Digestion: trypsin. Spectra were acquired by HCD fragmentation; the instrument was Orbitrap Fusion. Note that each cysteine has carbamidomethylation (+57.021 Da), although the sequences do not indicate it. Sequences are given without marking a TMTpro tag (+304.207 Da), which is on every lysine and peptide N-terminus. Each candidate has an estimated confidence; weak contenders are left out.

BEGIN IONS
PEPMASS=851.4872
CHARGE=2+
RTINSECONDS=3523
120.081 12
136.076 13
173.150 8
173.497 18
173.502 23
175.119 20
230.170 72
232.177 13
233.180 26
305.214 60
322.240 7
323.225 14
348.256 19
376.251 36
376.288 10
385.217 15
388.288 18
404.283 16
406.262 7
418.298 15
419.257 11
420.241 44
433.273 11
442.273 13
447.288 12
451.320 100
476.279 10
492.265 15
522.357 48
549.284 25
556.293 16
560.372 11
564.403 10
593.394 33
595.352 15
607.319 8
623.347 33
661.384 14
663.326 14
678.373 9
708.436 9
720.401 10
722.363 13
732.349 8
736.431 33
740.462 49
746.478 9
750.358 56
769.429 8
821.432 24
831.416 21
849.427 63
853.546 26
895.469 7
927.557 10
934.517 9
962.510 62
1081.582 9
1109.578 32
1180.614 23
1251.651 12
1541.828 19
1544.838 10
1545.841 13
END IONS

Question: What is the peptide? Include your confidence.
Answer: DENSVIFAAK (confidence 0.99)

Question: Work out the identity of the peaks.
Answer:
451.320,y1
522.357,y2
593.394,y3
740.462,y4
853.546,y5
420.241,b1
549.284,b2
663.326,b3
750.358,b4
849.427,b5
962.510,b6
1109.578,b7
1180.614,b8
1251.651,b9
732.349,b4-H2O
831.416,b5-H2O
722.363,a4
821.432,a5
934.517,a6
1081.582,a7
120.081,F immonium
305.214,tag ion